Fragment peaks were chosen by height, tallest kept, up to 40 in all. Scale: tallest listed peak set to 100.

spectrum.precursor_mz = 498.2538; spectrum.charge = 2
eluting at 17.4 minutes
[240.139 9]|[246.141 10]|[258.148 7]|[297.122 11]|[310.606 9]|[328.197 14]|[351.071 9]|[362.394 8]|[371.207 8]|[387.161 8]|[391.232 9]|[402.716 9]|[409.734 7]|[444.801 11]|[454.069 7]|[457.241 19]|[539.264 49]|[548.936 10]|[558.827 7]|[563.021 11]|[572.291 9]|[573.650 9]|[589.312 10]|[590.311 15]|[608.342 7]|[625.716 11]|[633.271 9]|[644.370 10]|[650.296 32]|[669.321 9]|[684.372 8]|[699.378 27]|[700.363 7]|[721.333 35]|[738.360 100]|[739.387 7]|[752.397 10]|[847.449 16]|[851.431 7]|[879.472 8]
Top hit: SGIAQKNFM
Certainty: 98%
Modifications: none
Elemental formula: C43H70N12O13S
Explained intensity: 55%
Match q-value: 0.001
Source protein: F-box only protein 32 (Fbxo32, Q9CPU7)
Precursor neutral mass: 994.493 Da
Stretches of unproven order: S1-G2, A4-Q5, K6-N7, F8-M9
Fragment assignments:
240.139	b3-H2O
258.148	b3
297.122	y2
328.197	int AQK
371.207	int QKN
457.241	b5
539.264	y4
650.296	y5-NH3
699.378	b7
721.333	y6-NH3
738.360	y6
851.431	y7

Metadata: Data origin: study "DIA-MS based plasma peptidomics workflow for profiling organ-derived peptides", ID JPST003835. The sample derives from Mus musculus. Protease digestion: not performed. Instrument: timsTOF HT.